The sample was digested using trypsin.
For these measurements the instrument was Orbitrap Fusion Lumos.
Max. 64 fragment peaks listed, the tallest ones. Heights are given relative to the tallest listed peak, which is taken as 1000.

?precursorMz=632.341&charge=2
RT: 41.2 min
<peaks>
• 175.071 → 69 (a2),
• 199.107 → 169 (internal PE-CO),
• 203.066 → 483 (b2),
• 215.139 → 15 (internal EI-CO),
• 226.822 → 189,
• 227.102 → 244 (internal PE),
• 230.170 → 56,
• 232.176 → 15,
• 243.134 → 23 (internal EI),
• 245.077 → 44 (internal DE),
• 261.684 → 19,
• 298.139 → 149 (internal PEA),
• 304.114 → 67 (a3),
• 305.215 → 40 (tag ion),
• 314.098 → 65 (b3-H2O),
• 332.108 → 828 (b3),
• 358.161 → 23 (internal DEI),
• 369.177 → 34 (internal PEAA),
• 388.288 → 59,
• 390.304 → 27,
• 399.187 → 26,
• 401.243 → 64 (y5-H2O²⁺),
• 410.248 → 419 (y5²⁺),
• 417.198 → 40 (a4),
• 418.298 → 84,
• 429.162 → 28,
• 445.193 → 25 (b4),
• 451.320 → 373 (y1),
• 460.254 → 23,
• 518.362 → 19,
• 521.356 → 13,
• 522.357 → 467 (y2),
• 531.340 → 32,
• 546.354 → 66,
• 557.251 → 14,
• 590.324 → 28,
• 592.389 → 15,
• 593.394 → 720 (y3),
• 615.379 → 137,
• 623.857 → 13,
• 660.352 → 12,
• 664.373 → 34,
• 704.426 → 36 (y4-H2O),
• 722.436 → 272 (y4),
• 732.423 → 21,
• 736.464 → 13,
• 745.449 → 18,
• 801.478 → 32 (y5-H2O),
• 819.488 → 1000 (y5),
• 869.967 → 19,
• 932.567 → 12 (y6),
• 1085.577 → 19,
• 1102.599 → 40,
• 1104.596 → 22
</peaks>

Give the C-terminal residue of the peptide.
K (lysine).

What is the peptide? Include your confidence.
SDEIPEAAK[+304.2071] 0.99

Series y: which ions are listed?
y1, y2, y3, y4, y5 and y6.

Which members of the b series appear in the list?
b2, b3 and b4.

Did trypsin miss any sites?
None present.